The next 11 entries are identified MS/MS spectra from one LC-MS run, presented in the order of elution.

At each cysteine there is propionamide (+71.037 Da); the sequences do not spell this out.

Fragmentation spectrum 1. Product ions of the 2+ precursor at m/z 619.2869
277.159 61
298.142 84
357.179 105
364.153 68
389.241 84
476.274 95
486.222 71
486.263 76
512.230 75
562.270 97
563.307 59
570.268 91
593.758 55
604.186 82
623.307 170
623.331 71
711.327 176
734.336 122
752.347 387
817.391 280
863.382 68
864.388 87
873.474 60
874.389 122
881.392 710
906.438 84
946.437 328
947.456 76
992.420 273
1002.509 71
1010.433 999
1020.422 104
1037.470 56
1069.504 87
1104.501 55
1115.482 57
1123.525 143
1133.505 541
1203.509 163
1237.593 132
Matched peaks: y3+ 389.241, y4+ 476.274, y5+ 623.307, y6+ 752.347, y7+ 881.392, y8+ 1010.433, y9+ 1123.525, y9++ 562.270, b3+ 357.179, b4+ 486.222, y6-H2O+ 734.336, y7-H2O+ 863.382, y8-CH4SO+ 946.437, y8-H2O+ 992.420
Suggested sequence: NLEEEM(+15.99)SLEK
ID confidence: confident
Error: +3.9 ppm | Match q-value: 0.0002 | Protein's organism: Homo sapiens | Measured neutral mass: 1236.559 Da

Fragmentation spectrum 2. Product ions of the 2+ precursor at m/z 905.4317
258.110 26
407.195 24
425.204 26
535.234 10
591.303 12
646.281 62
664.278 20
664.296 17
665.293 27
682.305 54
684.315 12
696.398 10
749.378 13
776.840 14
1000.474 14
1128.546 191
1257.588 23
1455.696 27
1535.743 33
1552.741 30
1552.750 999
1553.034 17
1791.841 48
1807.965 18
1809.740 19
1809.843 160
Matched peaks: y5+ 591.303, y7+ 749.378, y11+ 1128.546, y12+ 1257.588, y14+ 1455.696, y15+ 1552.750, b2+ 258.110, b6+ 682.305, y15-NH3+ 1535.743, b6-H2O+ 664.296, precursor+ 1809.843, int. PPTE 425.204
Suggested sequence: EQPPTEPGPQSASEVEK
ID confidence: probable
Error: +3.3 ppm | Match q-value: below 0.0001 | Protein's organism: Homo sapiens | Measured neutral mass: 1808.849 Da

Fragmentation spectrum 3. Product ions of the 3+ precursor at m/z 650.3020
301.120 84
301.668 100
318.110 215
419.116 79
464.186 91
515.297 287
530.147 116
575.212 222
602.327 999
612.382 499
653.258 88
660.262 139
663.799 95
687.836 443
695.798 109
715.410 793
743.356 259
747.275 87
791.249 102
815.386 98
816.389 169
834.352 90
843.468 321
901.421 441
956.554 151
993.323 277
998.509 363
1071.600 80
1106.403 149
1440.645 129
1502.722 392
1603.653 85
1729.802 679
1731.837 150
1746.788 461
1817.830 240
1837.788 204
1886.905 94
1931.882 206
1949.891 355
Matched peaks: y4+ 515.297, y5+ 602.327, y5++ 301.668, y6+ 715.410, y7+ 843.468, y8+ 956.554, y9+ 1071.600, y12++ 687.836, y13+ 1502.722, y14++ 816.389, y15+ 1746.788, y16+ 1817.830, b3+ 318.110, b5+ 575.212, b7+ 747.275, b9+ 993.323, b10+ 1106.403, y13-NH3++ 743.356
Suggested sequence: MADEQGDMDLQISPDRK
ID confidence: confident
Error: +9.0 ppm | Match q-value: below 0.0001 | Protein's organism: Homo sapiens | Measured neutral mass: 1947.884 Da

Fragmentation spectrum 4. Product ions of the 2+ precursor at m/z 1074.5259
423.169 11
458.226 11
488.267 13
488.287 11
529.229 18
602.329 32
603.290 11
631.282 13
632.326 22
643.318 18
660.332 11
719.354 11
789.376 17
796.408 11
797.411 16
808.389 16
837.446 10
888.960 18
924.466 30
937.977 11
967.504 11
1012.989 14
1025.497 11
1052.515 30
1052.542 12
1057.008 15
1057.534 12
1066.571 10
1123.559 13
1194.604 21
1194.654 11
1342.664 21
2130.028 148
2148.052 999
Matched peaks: y4+ 488.287, y5+ 602.329, y7+ 796.408, y8+ 924.466, y9+ 1052.515, y10+ 1123.559, y11+ 1194.604, y17++ 937.977, b7+ 660.332, b10+ 1025.497, b6-H2O+ 529.229, b8-H2O+ 789.376, a7+ 632.326, precursor+ 2148.052
Suggested sequence: ESGTTALFFAAQQGHNDVVR
ID confidence: probable
Error: -1.1 ppm | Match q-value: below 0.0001 | Protein's organism: Homo sapiens | Measured neutral mass: 2147.037 Da

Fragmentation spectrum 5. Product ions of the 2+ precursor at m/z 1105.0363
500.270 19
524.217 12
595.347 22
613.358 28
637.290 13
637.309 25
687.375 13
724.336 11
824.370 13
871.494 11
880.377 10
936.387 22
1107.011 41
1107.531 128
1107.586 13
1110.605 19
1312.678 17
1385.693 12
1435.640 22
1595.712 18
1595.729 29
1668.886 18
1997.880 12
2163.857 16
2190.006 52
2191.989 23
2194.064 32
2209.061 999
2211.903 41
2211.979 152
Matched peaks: y6+ 687.375, y8+ 871.494, b4+ 524.217, b5+ 637.309, b6+ 724.336, b8-H2O+ 880.377
Suggested sequence: SCVYISSSPDEVALVEGVQR
ID confidence: probable
Error: -6.9 ppm | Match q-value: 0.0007 | Protein's organism: Homo sapiens | Measured neutral mass: 2208.058 Da

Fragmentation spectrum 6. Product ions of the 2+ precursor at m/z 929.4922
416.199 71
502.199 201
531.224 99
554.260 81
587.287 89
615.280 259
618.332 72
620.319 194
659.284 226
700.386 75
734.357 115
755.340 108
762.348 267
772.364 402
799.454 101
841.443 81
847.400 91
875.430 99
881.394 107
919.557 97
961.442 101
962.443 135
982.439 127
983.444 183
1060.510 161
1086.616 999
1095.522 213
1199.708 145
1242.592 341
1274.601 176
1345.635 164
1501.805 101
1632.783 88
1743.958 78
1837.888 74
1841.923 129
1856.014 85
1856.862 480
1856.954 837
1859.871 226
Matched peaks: y10+ 1086.616, y11+ 1199.708, y13+ 1501.805, y15+ 1743.958, b4+ 531.224, b5+ 659.284, b6+ 772.364, b9+ 1095.522, b6-NH3+ 755.340, int. LCQ 416.199
Suggested sequence: NELCQLPPEGYVVVVK
ID confidence: probable
Error: -0.4 ppm | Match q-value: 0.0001 | Protein's organism: Homo sapiens | Measured neutral mass: 1856.970 Da

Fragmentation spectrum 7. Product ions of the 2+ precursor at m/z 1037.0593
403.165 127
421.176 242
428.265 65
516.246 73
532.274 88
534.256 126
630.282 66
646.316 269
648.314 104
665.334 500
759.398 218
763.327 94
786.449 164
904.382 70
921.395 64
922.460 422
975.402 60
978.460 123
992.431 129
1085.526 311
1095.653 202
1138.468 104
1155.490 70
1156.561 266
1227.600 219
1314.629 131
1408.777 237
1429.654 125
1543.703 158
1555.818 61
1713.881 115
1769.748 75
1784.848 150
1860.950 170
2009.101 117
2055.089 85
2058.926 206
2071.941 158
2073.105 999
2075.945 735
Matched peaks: y7+ 786.449, y10+ 1095.653, y13+ 1408.777, y14+ 1555.818, y16+ 1713.881, y17+ 1860.950, b6+ 665.334, b9+ 978.460, y17-NH3++ 922.460, precursor+ 2073.105, int. TGM(+15.99)P 403.165
Suggested sequence: VIFTGM(+15.99)PTDPLVGEQVVVR
ID confidence: probable
Error: +3.1 ppm | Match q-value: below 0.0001 | Protein's organism: Homo sapiens | Measured neutral mass: 2072.104 Da

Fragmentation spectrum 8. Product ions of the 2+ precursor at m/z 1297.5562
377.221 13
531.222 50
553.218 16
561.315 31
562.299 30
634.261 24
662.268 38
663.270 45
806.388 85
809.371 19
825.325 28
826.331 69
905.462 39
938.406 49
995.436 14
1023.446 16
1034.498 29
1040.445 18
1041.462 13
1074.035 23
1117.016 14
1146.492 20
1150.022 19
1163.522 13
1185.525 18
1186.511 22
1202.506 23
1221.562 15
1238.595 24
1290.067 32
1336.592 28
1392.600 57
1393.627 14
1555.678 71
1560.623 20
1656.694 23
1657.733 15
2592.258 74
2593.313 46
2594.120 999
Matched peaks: y7+ 806.388, y8+ 905.462, y9+ 1034.498, y10+ 1163.522, y13+ 1392.600, y14+ 1555.678, y15+ 1656.694, b4+ 531.222, b5+ 662.268, b6+ 825.325, b7+ 938.406, b9+ 1202.506, b13+ 1560.623, y10-NH3+ 1146.492, y18-H2O++ 1023.446, precursor+ 2594.120
Suggested sequence: VCQEMYLTYGDGEEVGGMWVEK
ID confidence: probable
Error: -7.6 ppm | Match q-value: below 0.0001 | Protein's organism: Homo sapiens | Measured neutral mass: 2593.098 Da

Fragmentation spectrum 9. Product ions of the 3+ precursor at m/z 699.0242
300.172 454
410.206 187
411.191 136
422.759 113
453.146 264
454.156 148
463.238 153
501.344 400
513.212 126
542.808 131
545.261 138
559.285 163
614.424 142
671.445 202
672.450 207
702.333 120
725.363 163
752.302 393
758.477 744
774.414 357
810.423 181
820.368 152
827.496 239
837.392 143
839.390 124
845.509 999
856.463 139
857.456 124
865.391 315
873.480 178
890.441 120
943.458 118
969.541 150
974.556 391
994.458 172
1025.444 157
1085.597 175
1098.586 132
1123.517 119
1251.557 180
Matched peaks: y5+ 501.344, y6+ 614.424, y7+ 671.445, y8+ 758.477, y9+ 845.509, y10+ 974.556, b2+ 300.172, b3+ 463.238, b5+ 752.302, b6+ 865.391, y9-H2O+ 827.496, y11-NH3+ 1085.597, y11-H2O++ 542.808, a6+ 837.392, int. YCD 453.146
Suggested sequence: LWYCDLQQESSGIAGILK
ID confidence: confident
Error: +2.5 ppm | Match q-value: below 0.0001 | Protein's organism: Homo sapiens | Measured neutral mass: 2094.051 Da

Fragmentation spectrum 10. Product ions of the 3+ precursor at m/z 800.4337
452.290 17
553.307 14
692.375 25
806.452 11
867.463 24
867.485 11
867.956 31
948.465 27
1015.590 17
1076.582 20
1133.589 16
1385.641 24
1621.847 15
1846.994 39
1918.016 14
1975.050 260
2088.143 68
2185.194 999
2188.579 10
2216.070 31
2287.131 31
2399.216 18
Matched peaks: y8+ 948.465, y9+ 1076.582, y10+ 1133.589, y15++ 867.463, y16+ 1846.994, y17+ 1918.016, y18+ 1975.050, y19+ 2088.143, y20+ 2185.194, b6+ 553.307, int. PIGAI 452.290
Suggested sequence: DVPIGAIICITVGKPEDIEAFK
ID confidence: probable
Error: -1.0 ppm | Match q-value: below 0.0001 | Protein's organism: Homo sapiens | Measured neutral mass: 2398.279 Da

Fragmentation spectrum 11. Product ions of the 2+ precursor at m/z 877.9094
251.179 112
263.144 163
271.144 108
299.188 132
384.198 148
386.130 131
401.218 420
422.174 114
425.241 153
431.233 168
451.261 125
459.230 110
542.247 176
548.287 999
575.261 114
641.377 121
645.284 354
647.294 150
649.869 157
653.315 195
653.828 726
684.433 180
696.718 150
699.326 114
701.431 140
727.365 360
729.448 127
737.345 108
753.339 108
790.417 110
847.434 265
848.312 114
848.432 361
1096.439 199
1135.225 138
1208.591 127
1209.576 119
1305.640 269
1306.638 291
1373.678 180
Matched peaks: y3+ 401.218, y4+ 548.287, y7+ 847.434, y10+ 1208.591, y11+ 1305.640, y11++ 653.315, a3+ 422.174, int. PFDVDA 645.284, y11+ 13C 1306.638
Suggested sequence: (+42.01)-MEFPFDVDALFPER
ID confidence: probable
Error: +1.2 ppm | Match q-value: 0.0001 | Protein's organism: Homo sapiens | Measured neutral mass: 1753.804 Da

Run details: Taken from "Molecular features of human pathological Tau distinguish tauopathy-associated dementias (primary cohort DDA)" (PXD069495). The analysed material came from Homo sapiens. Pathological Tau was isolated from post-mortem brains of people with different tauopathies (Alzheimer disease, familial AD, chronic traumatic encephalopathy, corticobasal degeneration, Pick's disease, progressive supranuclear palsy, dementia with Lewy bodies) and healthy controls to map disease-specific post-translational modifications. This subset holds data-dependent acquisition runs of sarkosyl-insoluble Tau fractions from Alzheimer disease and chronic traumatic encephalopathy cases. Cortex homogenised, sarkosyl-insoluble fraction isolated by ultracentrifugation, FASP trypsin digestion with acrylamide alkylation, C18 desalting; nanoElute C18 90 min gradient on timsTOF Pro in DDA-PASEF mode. Conditions of this sample: material: cerebral cortex; clinical group: chronic traumatic encephalopathy; extract: sarkosyl-insoluble fraction. Protease: trypsin. Acquired on timsTOF Pro.